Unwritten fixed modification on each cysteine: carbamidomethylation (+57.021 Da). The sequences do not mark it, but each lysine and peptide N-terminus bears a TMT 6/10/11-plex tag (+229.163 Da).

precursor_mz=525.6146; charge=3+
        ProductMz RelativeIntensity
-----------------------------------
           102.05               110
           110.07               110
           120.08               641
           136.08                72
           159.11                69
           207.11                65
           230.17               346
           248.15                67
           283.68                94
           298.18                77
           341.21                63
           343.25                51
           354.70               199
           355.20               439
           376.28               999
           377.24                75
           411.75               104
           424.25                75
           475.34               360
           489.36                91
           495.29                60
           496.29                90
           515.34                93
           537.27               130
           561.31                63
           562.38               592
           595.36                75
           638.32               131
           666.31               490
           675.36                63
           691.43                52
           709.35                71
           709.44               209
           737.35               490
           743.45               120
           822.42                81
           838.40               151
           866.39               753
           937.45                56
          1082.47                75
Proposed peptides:
  FCEAEFSVK [near certain]
Mods: only the fixed ones
Theoretical neutral mass: 1573.8216 Da
Error: +0.2 ppm
Protein match: Extracellular matrix protein 1 (ECM1, A0ABI7ZTE5)
Organism: Felis catus
Neutral mass: 1573.822 Da
Residues the ladder does not order: none
Peaks accounted for: 102.05 = immonium E; 120.08 = immonium F; 230.17 = cleaved tag; 376.28 = y1; 377.24 = b1; 475.34 = y2; 537.27 = b2; 562.38 = y3; 638.32 = a3; 666.31 = b3; 691.43 = y4-H2O; 709.35 = a4; 709.44 = y4; 737.35 = b4; 838.40 = a5; 866.39 = b5; 1082.47 = b7-H2O

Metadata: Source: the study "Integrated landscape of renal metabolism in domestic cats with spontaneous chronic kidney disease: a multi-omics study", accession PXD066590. The analysed material came from Felis catus. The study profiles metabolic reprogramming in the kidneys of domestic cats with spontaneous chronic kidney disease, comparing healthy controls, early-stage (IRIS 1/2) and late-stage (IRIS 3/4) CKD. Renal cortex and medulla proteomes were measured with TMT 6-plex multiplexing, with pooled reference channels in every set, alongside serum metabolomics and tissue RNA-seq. Experimental condition: material: kidney medulla. The proteins had been digested by trypsin. Data acquired on Orbitrap Fusion Lumos.